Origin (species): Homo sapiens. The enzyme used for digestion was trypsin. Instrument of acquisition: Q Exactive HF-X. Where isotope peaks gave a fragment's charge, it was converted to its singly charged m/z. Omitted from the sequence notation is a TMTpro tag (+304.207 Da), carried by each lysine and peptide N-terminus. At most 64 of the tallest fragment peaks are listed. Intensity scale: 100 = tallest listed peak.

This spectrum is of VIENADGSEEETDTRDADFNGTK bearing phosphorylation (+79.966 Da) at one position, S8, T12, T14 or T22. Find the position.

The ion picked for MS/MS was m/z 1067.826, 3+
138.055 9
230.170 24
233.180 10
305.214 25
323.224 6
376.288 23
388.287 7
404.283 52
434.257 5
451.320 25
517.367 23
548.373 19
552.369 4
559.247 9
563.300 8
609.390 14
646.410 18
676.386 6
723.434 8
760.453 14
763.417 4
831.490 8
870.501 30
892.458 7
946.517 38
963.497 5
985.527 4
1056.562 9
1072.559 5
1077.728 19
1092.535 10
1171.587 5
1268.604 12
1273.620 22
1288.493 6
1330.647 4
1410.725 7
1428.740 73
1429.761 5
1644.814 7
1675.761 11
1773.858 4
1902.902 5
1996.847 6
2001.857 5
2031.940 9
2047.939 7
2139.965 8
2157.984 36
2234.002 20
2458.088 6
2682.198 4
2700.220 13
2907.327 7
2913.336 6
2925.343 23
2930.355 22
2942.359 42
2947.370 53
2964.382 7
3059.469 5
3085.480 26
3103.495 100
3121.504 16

Answer: S8 (VIENADGS[+79.9663]EEETDTRDADFNGTK). It is S8, and not T12, that fits y12 at 1644.814, y14 at 1902.902 and y15 at 2031.940. The modification must be on S8, not on T14, to fit y10 at 1428.740, y12 at 1644.814 and y15 at 2031.940. Modification at S8 explains y3 at 609.390, y5 at 870.501 and y10 at 1428.740; modification at T22 does not.

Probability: 0.99
Fragment matches: 305.214 is tag ion; 376.288 is a1; 404.283 is b1; 451.320 is y1; 517.367 is b2; 552.369 is y2; 609.390 is y3; 646.410 is b3; 723.434 is y4; 760.453 is b4; 831.490 is b5; 870.501 is y5; 946.517 is b6; 985.527 is y6; 1056.562 is y7; 1072.559 is b8-98; 1171.587 is y8; 1330.647 is b10-98; 1410.725 is y10-18; 1428.740 is y10; 1644.814 is y12; 1675.761 is b13-98; 1773.858 is y13; 1902.902 is y14; 2031.940 is y15; 2047.939 is b16-98; 2157.984 is y17-98; 2234.002 is b18-98; 2458.088 is y20-98; 2700.220 is y22-98